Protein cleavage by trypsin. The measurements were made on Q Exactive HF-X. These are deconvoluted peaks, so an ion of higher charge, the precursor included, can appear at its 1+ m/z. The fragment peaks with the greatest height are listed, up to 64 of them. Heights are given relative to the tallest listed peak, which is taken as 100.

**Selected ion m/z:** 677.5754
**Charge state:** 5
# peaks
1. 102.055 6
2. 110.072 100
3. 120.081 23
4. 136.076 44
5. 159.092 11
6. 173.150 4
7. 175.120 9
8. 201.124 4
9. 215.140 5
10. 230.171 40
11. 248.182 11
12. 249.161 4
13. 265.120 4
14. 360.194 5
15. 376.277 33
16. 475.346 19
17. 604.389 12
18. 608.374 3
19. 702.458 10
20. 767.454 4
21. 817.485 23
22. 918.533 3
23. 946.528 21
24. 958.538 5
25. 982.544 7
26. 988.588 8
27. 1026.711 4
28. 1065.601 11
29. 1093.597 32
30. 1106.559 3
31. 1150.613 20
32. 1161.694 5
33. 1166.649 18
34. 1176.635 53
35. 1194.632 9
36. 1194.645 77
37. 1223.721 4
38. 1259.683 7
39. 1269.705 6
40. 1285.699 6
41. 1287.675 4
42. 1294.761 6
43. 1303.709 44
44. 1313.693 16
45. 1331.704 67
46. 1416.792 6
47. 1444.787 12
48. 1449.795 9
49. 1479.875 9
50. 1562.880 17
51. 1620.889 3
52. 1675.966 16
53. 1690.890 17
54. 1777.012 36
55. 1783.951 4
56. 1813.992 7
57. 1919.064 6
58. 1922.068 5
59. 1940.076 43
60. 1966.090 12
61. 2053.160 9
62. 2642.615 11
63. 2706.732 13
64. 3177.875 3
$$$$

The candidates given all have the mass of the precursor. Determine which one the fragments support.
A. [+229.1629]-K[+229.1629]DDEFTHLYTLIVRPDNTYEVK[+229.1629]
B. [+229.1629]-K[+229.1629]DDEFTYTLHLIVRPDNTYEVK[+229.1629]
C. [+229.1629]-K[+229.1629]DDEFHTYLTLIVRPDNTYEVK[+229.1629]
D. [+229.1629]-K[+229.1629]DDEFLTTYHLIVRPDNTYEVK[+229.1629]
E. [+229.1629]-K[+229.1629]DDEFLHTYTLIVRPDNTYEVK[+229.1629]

A fits best. Matched ions (b and y): 19 for A, 14 for B, 16 for C, 13 for D and 16 for E.

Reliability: 0.99
Interpreted peaks: 102.055 = imm E | 110.072 = imm H | 120.081 = imm F | 136.076 = imm Y | 215.140 = int(TL) | 230.171 = tag ion | 265.120 = int(YT) | 376.277 = y_1 | 475.346 = y_2 | 604.389 = y_3 | 702.458 = b_2 | 767.454 = y_4 | 817.485 = b_3 | 918.533 = a_4 | 946.528 = b_4 | 982.544 = y_6 | 1065.601 = a_5 | 1093.597 = b_5 | 1166.649 = a_6 | 1176.635 = b_6-H2O | 1194.632 = y_8 | 1194.645 = b_6 | 1303.709 = a_7 | 1313.693 = b_7-H2O | 1331.704 = b_7 | 1416.792 = a_8 | 1444.787 = b_8 | 1449.795 = y_10 | 1562.880 = y_11 | 1675.966 = y_12 | 1690.890 = b_10-H2O | 1777.012 = y_13 | 1922.068 = y_14-H2O | 1940.076 = y_14 | 2053.160 = y_15